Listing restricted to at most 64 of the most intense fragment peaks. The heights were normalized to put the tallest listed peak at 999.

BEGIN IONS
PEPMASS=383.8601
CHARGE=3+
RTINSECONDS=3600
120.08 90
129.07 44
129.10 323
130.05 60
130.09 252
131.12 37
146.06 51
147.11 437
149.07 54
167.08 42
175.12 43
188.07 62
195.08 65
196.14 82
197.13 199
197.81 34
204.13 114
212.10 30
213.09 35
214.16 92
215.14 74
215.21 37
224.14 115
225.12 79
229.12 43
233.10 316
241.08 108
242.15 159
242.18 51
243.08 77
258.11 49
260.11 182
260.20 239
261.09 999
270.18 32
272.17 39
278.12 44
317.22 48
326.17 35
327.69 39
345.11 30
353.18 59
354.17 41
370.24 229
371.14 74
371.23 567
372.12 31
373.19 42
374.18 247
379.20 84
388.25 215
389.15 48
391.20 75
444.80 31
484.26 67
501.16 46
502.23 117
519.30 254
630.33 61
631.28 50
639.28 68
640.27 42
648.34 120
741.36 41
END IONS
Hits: {"MELQEMQLK": "about even", "MEIQEMQLK": "about even"}
I/L variants: identical fragment masses.
Neutral mass: 1148.558 Da
Peaks accounted for (best match): 129.10 y1-H2O, 130.09 y1-NH3, 147.11 y1, 214.16 internal LQ-CO, 233.10 a2, 242.15 internal LQ, 243.08 b2-H2O, 258.11 internal QE, 260.11 internal MQ, 260.20 y2, 261.09 b2, 370.24 y3-H2O, 371.14 internal QEM-H2O, 371.23 y3-NH3, 374.18 b3, 388.25 y3, 389.15 internal QEM, 502.23 b4, 519.30 y4, 630.33 y5-H2O, 631.28 b5, 648.34 y5

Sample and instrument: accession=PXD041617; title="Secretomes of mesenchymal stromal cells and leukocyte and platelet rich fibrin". Organism(s): Homo sapiens. Experimental condition: material: L-PRF conditioned medium; extract: conditioned medium, 3 kDa ultrafiltration. The protein sample was treated with trypsin for digestion. Instrument: LTQ Orbitrap Elite; fragmentation: HCD.